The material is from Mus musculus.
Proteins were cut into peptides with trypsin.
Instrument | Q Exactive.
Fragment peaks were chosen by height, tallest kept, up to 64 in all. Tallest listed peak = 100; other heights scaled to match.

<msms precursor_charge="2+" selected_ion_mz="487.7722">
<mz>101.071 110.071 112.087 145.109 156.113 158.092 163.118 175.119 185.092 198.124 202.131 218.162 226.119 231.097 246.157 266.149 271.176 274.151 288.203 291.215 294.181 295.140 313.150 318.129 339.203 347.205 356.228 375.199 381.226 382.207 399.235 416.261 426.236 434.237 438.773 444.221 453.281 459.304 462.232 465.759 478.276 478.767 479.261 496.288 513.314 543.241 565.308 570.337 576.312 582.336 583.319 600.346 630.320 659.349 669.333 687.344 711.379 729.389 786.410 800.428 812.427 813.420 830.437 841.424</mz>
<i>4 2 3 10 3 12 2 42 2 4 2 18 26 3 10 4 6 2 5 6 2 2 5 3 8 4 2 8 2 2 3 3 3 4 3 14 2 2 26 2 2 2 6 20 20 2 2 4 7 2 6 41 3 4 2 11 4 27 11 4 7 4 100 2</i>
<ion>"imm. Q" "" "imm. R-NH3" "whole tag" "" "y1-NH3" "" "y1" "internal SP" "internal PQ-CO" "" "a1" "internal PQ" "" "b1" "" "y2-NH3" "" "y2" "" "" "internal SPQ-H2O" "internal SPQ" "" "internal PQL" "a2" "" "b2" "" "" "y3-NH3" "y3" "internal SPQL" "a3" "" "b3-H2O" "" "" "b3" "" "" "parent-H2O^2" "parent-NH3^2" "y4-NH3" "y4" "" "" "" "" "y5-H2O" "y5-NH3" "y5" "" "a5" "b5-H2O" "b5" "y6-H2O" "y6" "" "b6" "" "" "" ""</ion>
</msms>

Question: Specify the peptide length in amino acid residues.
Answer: Number of residues: 7.

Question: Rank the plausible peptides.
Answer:
- (itraq4)-TESPQLR (prob. 99%)

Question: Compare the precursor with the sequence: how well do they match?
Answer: The mass error is -1.6 ppm, as the calculated m/z is 487.7730.

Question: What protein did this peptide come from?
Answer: Synaptogyrin-4 (Syngr4, Q9Z1L2), residues 50 to 56.

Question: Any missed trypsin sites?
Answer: There are none.